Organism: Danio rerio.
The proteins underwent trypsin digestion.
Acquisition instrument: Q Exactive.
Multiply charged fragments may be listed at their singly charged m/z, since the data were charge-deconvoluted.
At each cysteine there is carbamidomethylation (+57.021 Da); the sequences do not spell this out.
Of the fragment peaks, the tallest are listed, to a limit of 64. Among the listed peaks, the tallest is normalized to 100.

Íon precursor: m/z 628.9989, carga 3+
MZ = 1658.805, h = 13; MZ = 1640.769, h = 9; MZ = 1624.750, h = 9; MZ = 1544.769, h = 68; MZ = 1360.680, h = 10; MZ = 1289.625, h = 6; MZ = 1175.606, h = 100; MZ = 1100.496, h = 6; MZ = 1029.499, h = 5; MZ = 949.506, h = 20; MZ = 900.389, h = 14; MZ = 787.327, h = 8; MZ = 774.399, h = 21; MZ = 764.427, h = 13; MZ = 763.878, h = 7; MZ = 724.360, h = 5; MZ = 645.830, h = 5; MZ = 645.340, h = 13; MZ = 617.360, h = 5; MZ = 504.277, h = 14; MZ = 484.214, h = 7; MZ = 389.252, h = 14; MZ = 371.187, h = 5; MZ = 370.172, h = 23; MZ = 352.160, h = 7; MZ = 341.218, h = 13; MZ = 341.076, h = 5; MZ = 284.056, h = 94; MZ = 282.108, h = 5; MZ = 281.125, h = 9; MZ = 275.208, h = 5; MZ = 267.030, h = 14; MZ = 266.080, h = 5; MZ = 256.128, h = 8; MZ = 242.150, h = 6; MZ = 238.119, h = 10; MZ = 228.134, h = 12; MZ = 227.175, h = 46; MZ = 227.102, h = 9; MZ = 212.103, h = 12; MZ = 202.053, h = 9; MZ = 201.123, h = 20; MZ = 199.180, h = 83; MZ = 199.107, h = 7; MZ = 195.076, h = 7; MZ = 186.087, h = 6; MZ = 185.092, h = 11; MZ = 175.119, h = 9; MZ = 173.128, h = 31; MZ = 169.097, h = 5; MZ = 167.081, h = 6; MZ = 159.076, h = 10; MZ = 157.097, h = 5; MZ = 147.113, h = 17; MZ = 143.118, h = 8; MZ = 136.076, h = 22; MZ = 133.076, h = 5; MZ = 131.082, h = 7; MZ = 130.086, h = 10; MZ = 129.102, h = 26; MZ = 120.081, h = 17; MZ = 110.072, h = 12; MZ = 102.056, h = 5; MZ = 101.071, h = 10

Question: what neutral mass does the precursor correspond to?
The value is 1883.975 Da, the product of (m/z − 1.00728) and 3.

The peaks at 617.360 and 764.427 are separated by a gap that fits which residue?
The step is 147.067; phenylalanine (F) has residue mass 147.068 and matches it.

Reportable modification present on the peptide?
Modifications to report: none.

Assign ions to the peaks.
101.07  Imm-Q
102.06  Imm-E
120.08  Imm-F
129.10  y_1-H2O
130.09  y_1-NH3
131.08  internal-SA-CO
147.11  y_1
157.10  internal-PS-CO
159.08  internal-SA
167.08  internal-PS-H2O
185.09  internal-PS
186.09  internal-AN
199.11  internal-PE-CO
199.18  a_2
212.10  internal-NP
227.10  internal-PE
227.18  b_2
228.13  internal-LN
238.12  internal-PSA-H2O
256.13  internal-PSA
275.21  y_2
341.22  b_3
370.17  internal-NPSA
389.25  y_3
504.28  y_4
617.36  y_5
724.36  y_13++
763.88  y_14-H2O++
764.43  y_6
949.51  y_8
1175.61  y_10
1360.68  y_12
1544.77  y_14
1658.81  y_15

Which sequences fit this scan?
ILNPSANPEGQFIDNKK [firm, 99%]

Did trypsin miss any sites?
Number missed: 1, directly after K16.

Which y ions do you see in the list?
y1, y2, y3, y4, y5, y6, y8, y10, y12, y13, y14 and y15.

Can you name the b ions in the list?
b2 and b3.

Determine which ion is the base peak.
The signal at m/z 1175.606 is annotated y_10: the last 10 residues (PEGQFIDNKK), charge 1+.